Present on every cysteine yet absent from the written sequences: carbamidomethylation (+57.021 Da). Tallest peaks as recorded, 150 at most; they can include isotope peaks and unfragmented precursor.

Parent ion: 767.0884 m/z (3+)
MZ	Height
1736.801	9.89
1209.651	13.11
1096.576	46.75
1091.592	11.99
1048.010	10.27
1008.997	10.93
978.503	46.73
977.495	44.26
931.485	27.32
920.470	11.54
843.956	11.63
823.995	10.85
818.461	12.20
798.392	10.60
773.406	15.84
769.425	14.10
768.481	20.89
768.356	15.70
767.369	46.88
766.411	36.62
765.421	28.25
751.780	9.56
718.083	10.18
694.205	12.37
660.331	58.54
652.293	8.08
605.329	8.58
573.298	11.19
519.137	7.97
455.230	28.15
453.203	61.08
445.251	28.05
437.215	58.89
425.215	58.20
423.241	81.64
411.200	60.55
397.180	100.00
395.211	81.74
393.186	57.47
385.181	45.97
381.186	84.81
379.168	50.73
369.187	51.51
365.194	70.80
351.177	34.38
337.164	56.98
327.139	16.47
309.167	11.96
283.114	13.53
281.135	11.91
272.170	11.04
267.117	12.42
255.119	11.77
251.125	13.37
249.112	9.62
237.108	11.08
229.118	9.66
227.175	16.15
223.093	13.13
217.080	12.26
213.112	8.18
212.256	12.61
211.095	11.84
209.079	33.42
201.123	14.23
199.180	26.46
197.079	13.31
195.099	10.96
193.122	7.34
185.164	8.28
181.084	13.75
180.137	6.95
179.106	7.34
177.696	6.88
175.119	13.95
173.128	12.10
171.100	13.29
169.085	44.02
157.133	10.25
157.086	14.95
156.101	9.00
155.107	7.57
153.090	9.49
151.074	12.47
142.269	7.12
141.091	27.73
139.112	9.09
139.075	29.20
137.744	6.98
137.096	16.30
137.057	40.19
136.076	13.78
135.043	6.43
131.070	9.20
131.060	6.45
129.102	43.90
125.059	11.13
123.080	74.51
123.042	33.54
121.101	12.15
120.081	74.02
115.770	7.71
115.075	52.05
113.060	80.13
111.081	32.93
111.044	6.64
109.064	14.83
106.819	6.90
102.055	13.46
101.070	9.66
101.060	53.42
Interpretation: ILSVPKVDDEILGFISEATPR
Est. probability: 90%
Modified residues: none; Chemical formula: C104H171N25O33; Precursor mass error: -1.6 ppm; Matched intensity: 15%; Bonds covered: 10 of 20; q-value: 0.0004; Source protein: Lamina-associated polypeptide 2, isoforms alpha/zeta (Tmpo, Q61033); Taxon: Mus musculus
Ions assigned: [(102.055, "imm(E)"), (120.081, "imm(F)"), (175.119, "y1"), (199.180, "a2"), (227.175, "b2"), (272.170, "y2"), (573.298, "y5"), (605.329, "b11++"), (660.331, "y6"), (773.406, "y7"), (920.470, "y8"), (977.495, "y9"), (978.503, "y9 iso1"), (1096.576, "b10"), (1209.651, "b11")]

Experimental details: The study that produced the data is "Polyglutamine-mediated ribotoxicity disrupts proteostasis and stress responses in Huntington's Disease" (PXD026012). Species listed for the study: Homo sapiens and Mus musculus. The study asks how polyglutamine-expanded huntingtin disrupts translation, leading to ribosome pausing, collisions and eIF5A depletion in Huntington's disease models. Proteomics was done on isolated polysomes, including RNase-digested polysomes, and on detergent-resistant aggregate fractions from HD mouse brain and cultured cells. Conditions of this sample: method: HCD, Orbitrap MS/MS peak list (MaxQuant). Enzymatic digestion was performed using trypsin. Fragment peaks have been charge-reduced to 1+ wherever their charge could be determined.